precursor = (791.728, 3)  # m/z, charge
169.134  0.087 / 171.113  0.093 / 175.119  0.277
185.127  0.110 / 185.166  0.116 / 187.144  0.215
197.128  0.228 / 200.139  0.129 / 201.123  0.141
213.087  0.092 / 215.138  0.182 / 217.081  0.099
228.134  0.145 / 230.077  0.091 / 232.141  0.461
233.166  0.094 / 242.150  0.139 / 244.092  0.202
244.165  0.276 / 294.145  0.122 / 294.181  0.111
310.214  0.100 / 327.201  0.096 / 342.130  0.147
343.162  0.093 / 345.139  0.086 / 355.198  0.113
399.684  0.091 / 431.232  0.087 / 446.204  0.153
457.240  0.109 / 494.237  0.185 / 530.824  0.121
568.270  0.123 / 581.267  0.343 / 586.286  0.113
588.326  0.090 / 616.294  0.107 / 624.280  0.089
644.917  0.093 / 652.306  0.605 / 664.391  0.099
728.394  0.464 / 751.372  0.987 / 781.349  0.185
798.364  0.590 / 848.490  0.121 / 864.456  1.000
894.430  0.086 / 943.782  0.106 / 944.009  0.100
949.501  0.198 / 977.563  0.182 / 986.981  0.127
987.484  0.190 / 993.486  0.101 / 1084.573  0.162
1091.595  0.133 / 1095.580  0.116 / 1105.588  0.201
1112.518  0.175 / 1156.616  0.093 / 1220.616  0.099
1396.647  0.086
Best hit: LNW[Dioxidation]ATYLASTENIIVASFDGR (good)
Mods: dioxidation on W3
Molecular formula: C106H161N27O35
Matched intensity: 45%
Organism: Bos taurus
Precursor neutral mass: 2372.162 Da
Order not shown by the fragments: L1-N2, A4-Y6, A8-T10, F18-D19
What each peak is: internal-VA = 171.113 | y1 = 175.119 | internal-LA = 185.127 | a2 = 200.139 | b2 = 228.134 | y2 = 232.141 | internal-EN = 244.092 | internal-TEN = 345.139 | b3 = 446.204 | y4 = 494.237 | y5 = 581.267 | y6 = 652.306 | y7 = 751.372 | b6 = 781.349 | y8 = 864.456 | b7 = 894.430 | y10 = 1091.595 | y11 = 1220.616 | b12 = 1396.647

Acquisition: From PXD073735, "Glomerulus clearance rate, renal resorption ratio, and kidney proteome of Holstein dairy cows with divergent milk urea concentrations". Sample: Bos taurus. The sample: strain: German Holstein; material: kidney cortex and medulla; medium: total mixed ration, 15% crude protein. Digested with trypsin. Run on Q Exactive HF.